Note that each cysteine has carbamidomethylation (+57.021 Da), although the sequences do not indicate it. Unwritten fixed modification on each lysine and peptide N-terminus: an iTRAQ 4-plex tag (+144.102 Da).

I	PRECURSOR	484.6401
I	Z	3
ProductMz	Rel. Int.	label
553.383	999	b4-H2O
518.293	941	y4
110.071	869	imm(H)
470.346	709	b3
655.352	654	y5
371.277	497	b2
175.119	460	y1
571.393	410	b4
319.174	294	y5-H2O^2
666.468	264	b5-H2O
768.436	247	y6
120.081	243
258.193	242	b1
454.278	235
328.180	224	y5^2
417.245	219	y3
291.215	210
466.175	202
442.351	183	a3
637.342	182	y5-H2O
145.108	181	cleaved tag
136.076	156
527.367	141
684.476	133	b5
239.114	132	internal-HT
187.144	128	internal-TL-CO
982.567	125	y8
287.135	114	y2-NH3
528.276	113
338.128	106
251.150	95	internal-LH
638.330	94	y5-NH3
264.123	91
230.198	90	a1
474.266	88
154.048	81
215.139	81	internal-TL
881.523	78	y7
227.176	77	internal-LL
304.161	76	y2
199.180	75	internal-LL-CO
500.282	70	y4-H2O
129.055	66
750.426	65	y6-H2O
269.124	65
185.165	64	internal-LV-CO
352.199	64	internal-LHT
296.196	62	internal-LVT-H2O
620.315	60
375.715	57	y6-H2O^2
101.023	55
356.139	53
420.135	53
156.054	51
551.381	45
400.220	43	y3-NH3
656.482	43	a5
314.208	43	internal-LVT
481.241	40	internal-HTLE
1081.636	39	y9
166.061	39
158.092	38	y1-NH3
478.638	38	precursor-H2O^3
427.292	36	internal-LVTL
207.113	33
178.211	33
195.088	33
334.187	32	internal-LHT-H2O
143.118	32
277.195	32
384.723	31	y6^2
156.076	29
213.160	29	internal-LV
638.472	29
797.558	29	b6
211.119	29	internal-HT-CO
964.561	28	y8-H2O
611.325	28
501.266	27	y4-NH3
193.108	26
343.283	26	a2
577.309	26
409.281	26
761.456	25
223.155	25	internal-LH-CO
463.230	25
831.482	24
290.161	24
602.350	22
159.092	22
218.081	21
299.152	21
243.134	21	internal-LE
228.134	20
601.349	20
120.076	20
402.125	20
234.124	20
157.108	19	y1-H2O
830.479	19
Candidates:
* ILVTLLHTLER	0.99
Molecular formula: C64[13C]3H118N17[15N]O17
Monoisotopic mass: 1450.8993 Da
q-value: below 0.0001
Measured neutral mass: 1450.898 Da
Stretches of unproven order: none

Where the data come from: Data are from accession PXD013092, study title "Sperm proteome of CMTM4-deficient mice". The analysed material came from Mus musculus. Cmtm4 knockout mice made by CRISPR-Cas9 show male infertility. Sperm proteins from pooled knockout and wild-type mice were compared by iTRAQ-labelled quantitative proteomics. Conditions of this sample: material: sperm; itraq mix: Cmtm4 knockout and wild type. Protein cleavage by trypsin. The peptides were measured on Q Exactive.